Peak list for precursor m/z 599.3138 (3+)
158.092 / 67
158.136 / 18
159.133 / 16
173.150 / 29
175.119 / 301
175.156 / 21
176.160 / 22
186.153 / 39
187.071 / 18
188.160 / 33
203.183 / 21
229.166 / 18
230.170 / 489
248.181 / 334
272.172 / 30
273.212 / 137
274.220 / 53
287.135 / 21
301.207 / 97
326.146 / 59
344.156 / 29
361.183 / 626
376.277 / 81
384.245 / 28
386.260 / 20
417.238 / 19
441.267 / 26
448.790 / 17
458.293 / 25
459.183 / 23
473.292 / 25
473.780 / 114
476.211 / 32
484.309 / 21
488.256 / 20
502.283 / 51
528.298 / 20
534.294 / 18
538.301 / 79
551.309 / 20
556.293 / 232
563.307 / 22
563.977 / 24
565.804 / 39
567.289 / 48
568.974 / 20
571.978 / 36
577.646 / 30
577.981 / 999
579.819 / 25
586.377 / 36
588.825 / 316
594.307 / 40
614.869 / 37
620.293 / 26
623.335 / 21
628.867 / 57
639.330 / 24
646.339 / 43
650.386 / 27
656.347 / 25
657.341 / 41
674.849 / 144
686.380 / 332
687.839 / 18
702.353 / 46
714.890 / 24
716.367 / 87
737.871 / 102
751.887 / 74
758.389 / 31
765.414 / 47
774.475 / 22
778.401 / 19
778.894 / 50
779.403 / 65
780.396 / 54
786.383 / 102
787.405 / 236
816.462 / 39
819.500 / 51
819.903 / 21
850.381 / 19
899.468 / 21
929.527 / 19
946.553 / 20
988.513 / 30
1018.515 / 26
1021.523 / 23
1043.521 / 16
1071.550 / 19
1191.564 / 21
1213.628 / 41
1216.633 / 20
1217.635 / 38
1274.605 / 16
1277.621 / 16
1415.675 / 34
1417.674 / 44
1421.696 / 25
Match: [TMT6plex]-AM[Oxidation]GDTEIK[TMT6plex]DGER, probability 99%
Chemical formula: C68[13C]8H128N18[15N]2O27S
Explained intensity: 57%
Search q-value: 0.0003
Protein match: Coatomer subunit beta' (Copb2, O35142)
Taxon: Rattus norvegicus
Order not fixed by the main ion series: G10-E11
Explained peaks:
  175.119 y1
  361.183 y3
  476.211 y4
  417.238 y5²⁺
  946.553 y6
  473.780 y6²⁺
  538.301 y7²⁺
  588.825 y8²⁺
  646.339 y9²⁺
  674.849 y10²⁺
  301.207 b1
  620.293 b4
  850.381 b6
  158.092 y1-NH3
  287.135 y2-NH3
  344.156 y3-NH3
  459.183 y4-NH3
  929.527 y6-NH3
  579.819 y8-H2O²⁺
  384.245 b2-CH4SO
  441.267 b3-CH4SO
  556.293 b4-CH4SO
  657.341 b5-CH4SO
  786.383 b6-CH4SO
  899.468 b7-CH4SO
  273.212 a1
  577.981 p-CH4SO³⁺
  586.377 internal IK[TMT6plex]D
  230.170 cleaved tag

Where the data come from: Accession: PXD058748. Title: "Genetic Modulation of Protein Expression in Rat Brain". The sample comes from Rattus norvegicus. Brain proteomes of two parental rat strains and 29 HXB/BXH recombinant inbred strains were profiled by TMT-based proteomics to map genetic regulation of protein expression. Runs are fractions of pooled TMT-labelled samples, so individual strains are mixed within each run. Recorded for this sample: material: whole brain. Protease for the digest: trypsin. Run on Orbitrap Fusion, fragmented with HCD.